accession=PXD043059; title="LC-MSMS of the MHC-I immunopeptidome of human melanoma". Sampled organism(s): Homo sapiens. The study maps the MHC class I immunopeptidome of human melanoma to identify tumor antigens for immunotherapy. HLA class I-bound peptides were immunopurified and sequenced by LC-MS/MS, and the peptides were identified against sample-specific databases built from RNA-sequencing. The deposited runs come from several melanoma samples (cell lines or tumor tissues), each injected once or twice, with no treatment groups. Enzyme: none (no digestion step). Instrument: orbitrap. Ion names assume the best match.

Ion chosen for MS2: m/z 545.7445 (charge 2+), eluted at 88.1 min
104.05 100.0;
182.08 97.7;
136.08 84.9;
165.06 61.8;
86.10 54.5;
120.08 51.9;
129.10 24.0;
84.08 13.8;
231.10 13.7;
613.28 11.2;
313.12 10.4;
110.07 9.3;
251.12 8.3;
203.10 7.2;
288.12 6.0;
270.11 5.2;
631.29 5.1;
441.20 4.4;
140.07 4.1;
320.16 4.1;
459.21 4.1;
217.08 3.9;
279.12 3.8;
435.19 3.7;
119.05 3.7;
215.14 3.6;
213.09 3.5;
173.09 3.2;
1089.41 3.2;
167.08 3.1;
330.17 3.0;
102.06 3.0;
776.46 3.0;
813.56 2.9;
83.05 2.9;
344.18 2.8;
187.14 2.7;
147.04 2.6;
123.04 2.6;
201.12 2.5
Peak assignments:
182.08	y1
313.12	y2
231.10	b2
344.18	b3
459.21	b4
631.29	b6
213.09	b2-18
441.20	b4-18
613.28	b6-18
203.10	a2
173.09	int(TA)
217.08	int(DT)
251.12	int(FM-28)
270.11	int(DTA-18)
279.12	int(FM)
288.12	int(DTA)
320.16	int(TAF)
330.17	int(LDT)
435.19	int(DTAF)
86.10	L/I immonium
102.06	E immonium
104.05	M immonium
120.08	F immonium
136.08	Y immonium
Leading candidate: TELDTAFMY
Confidence in the match: 0.99
Precursor mass error: +5.1 ppm
Share of listed intensity explained: 77%
Cleavages seen: 6 of 8
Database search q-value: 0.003
From protein: Aflatoxin B1 aldehyde reductase member 2 (AKR7A2, O43488)
Residues: 69-77
Organism: Homo sapiens
Observed mass: 1089.474 Da